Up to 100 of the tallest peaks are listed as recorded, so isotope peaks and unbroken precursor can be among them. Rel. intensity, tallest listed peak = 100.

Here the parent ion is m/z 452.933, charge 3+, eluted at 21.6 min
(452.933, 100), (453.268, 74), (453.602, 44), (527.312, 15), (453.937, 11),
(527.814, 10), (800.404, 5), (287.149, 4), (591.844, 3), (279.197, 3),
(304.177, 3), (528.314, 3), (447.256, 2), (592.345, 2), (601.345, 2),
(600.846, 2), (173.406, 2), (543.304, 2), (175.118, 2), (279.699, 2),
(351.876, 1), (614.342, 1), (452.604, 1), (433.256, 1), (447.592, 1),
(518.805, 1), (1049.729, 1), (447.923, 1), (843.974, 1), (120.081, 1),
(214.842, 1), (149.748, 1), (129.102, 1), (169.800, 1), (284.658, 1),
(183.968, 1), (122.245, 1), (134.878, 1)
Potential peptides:
1. FRPAAAGEIIRR 90%
PTMs: none
Share of listed intensity explained: 94%
Bonds covered: 5 of 11
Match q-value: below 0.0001
Source protein: Potassium-transporting ATPase ATP-binding subunit (kdpB2, A0A0D8FT20)
Residues: 638-649
Precursor neutral mass: 1355.777 Da
Interpreted peaks:
mz,ion
452.933,precursor+++
453.268,precursor+++ 13C
453.602,precursor+++ 13C2
527.312,y10++
453.937,precursor+++ 13C3
527.814,y10++ 13C
800.404,b8
287.149,b2-NH3
591.844,b11++
279.197,y4++
304.177,b2
528.314,y10++ 13C2
447.256,precursor-NH3+++
592.345,b11++ 13C
543.304,b5
175.118,y1
279.699,y4++ 13C
351.876,y10+++
614.342,b6
447.592,precursor-NH3+++ 13C
518.805,y10-NH3++
447.923,precursor-NH3+++ 13C2
120.081,immonium F

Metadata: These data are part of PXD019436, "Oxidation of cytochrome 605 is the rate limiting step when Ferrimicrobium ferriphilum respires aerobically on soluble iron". Organism(s): Ferrimicrobium acidiphilum DSM 19497. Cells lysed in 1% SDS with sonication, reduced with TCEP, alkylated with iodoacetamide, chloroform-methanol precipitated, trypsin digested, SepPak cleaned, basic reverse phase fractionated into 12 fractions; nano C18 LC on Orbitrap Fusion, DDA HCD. The sample: strain: DSM 19497; material: cells. The protein sample was treated with trypsin for digestion. Instrument and fragmentation method: Orbitrap Fusion, HCD.